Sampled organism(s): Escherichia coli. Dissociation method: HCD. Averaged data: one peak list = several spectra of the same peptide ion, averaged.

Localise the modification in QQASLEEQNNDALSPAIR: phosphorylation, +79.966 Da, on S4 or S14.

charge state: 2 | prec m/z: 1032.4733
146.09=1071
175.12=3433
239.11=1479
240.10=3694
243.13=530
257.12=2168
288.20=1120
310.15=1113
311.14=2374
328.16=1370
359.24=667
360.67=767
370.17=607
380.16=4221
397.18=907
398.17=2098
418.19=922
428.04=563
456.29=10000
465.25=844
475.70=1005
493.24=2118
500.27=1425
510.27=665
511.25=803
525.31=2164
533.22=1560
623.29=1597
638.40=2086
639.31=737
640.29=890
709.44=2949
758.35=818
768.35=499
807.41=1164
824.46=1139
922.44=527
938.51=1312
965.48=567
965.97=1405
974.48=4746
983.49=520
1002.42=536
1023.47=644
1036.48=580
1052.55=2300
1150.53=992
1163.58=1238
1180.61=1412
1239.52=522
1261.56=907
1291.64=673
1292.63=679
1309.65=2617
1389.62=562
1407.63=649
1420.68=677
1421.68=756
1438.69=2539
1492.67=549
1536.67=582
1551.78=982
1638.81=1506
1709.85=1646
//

S14 fits y5 at 623.29, y7 at 807.41 and y10 at 1150.53; the alternative, S4, fails to. The modification resides on S14; written in full, QQASLEEQNNDALS[Phospho]PAIR.

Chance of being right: 0.99
Peaks accounted for: {"y1 +R": 175.12, "y2 +I": 288.20, "y3 +A": 359.24, "y4 +P": 456.29, "y5 +S[Phospho]": 623.29, "y7 +AL": 807.41, "y8 +D": 922.44, "y9 +N": 1036.48, "y10 +N": 1150.53, "y12 +EQ": 1407.63, "y13 +E": 1536.67, "b2 +QQ": 257.12, "b3 +A": 328.16, "y5-98": 525.31, "y6-98": 638.40, "y7-98": 709.44, "y8-98": 824.46, "y9-98": 938.51, "y10-98": 1052.55, "y11-98": 1180.61, "y11-17": 1261.56, "y12-98": 1309.65, "y12-18": 1389.62, "y13-98": 1438.69, "y14-98": 1551.78, "y15-98": 1638.81, "y16-98": 1709.85, "b2-18": 239.11, "b2-17": 240.10, "b3-18": 310.15, "b3-17": 311.14, "b4-18": 397.18, "b4-17": 398.17, "b5-18": 510.27, "b5-17": 511.25, "b6-18": 639.31, "b6-17": 640.29, "b7-18": 768.35, "b11-18": 1239.52, "precursor-98(2+)": 983.49, "precursor-18(2+)": 1023.47, "int LE": 243.13}